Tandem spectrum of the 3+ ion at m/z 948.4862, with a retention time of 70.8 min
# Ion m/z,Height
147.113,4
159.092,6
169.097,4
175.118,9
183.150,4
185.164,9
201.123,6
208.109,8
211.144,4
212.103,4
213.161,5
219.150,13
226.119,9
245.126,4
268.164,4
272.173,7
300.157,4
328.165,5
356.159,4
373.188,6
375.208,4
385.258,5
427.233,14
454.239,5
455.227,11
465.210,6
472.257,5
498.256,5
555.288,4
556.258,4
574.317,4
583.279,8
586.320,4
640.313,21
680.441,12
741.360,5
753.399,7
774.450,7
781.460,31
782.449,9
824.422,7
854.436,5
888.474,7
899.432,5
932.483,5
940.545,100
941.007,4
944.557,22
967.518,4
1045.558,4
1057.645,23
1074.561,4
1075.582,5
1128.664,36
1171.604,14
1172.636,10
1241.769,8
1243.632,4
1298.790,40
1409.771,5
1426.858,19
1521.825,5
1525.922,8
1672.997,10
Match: VSVPDANGPSVGEIPQSELILYLSAC[Carbamidomethyl]K
Confidence: 90%
Mods: carbamidomethylation on C26; Molecular formula: C125H203N31O42S; Precursor mass error: -1.9 ppm; Intensity explained: 6%; Bond coverage: 7 of 26; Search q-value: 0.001; Protein's organism: Homo sapiens
Fragment annotation: y1 = 147.113, b2-H2O = 169.097, b3-H2O = 268.164, y4 = 465.210, b5 = 498.256, y6 = 741.360, y7 = 854.436, y8 = 967.518, y13 = 1521.825

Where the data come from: Sample organism: Homo sapiens. Conditions of this sample: material: whole ejaculate; clinical group: healthy normozoospermic fertile. Cleavage enzyme: trypsin. Acquisition instrument: Q Exactive HF.